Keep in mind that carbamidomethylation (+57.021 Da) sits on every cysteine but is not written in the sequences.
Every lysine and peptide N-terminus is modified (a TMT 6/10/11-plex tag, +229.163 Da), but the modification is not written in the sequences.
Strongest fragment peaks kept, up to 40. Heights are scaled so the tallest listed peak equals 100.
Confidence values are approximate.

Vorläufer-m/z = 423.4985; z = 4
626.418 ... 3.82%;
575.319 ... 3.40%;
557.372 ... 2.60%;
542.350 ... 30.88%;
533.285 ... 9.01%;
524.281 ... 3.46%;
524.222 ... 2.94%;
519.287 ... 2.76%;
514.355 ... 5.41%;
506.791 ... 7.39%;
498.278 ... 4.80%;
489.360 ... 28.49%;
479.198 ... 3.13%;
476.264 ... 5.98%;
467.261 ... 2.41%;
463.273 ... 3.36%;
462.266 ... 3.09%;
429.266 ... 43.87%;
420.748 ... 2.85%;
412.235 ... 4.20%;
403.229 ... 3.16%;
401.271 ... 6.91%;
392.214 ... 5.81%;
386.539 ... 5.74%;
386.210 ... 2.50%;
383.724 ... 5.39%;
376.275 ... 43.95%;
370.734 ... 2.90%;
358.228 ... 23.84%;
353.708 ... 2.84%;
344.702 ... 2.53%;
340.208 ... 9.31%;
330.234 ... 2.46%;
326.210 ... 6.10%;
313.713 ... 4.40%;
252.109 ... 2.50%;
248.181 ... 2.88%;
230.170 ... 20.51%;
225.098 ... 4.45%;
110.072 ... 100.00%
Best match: QALHSGQNHLK
Certainty: 0.99
Mods: only the fixed ones
Molecular formula: C68[13C]8H125N21[15N]2O20
Intensity explained: 89%
Species: Mus musculus
Observed mass: 1689.965 Da
Order not fixed by the main ion series: none
Annotation: 110.072 imm(H), 225.098 internal HS, 230.170 whole tag, 252.109 internal NH, 313.713 y3(2+), 330.234 a1, 340.208 b4(2+), 358.228 b1, 370.734 y4(2+), 376.275 y1, 383.724 b5(2+), 401.271 a2, 403.229 b6-H2O(2+), 412.235 b6(2+), 429.266 b2, 463.273 y6(2+), 467.261 b7-H2O(2+), 476.264 b7(2+), 489.360 y2, 498.278 y7-NH3(2+), 506.791 y7(2+), 514.355 a3, 524.281 b8-H2O(2+), 533.285 b8(2+), 542.350 b3, 575.319 y8(2+), 626.418 y3

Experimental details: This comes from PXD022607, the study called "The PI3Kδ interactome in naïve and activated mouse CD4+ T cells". The biological source of the sample is Mus musculus. Experimental condition: material: CD4+ T cell blasts; extract: streptavidin affinity purification; mixed: p110δ-AviTag vs control pull-down, unstimulated vs TCR-stimulated. The protein sample was treated with trypsin for digestion. Peptides were fragmented with HCD and the spectra were recorded on Q Exactive Plus.